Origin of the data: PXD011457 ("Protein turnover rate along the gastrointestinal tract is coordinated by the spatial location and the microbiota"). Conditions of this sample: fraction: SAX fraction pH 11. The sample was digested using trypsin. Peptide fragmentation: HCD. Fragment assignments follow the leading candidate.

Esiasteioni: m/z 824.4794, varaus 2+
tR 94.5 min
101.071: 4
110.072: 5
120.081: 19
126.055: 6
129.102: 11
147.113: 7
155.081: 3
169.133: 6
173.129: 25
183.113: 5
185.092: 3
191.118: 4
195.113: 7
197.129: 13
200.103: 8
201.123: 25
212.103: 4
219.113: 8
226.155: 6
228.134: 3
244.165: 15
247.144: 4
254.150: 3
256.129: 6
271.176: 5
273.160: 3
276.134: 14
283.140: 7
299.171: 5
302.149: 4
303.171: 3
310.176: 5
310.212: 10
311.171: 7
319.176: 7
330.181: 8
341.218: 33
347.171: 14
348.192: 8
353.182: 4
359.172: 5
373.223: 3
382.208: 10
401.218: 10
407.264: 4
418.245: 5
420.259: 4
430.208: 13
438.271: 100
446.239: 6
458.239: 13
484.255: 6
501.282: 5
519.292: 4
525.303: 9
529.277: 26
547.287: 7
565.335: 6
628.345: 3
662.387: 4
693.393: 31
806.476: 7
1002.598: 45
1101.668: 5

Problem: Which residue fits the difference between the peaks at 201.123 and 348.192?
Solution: The separation is 147.069, consistent with phenylalanine (F) at residue mass 147.068.

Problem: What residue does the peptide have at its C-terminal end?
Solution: Lysine, i.e. K.

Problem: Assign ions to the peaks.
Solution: 120.081: Imm-F; 129.102: y(1)-H2O; 147.113: y(1); 169.133: VP-CO internal; 173.129: a(2); 183.113: b(2)-H2O; 185.092: SP internal; 191.118: FA-CO internal; 195.113: PP internal; 197.129: VP internal; 200.103: AGA internal; 201.123: b(2); 219.113: FA internal; 226.155: y(2)-H2O; 228.134: GAV internal; 244.165: y(2); 247.144: VF internal; 256.129: PAS internal; 276.134: FAG internal; 299.171: AGAV internal; 310.212: PVL internal; 330.181: b(3)-H2O; 341.218: y(3); 347.171: FAGA internal; 348.192: b(3); 353.182: PASP internal; 401.218: b(4)-H2O; 407.264: PVLP internal; 420.259: y(4)-H2O; 438.271: y(4); 458.239: b(5)-H2O; 519.292: a(6); 525.303: y(5); 529.277: b(6)-H2O; 547.287: b(6); 565.335: PVLPAS internal; 628.345: b(7)-H2O; 693.393: y(7); 806.476: y(8); 1002.598: y(10); 1101.668: y(11)

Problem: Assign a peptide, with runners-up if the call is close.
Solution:
#1 TVFAGAVPVLPASPPPK (confidence 0.99)

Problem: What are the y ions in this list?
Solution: y1, y2, y3, y4, y5, y7, y8, y10 and y11.

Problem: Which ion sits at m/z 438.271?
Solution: The peak at m/z 438.271 is the ion y(4), which here means the last 4 residues (PPPK), charge 1+.

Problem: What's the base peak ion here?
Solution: What appears at m/z 438.271 is y(4), namely the last 4 residues (PPPK), charge 1+.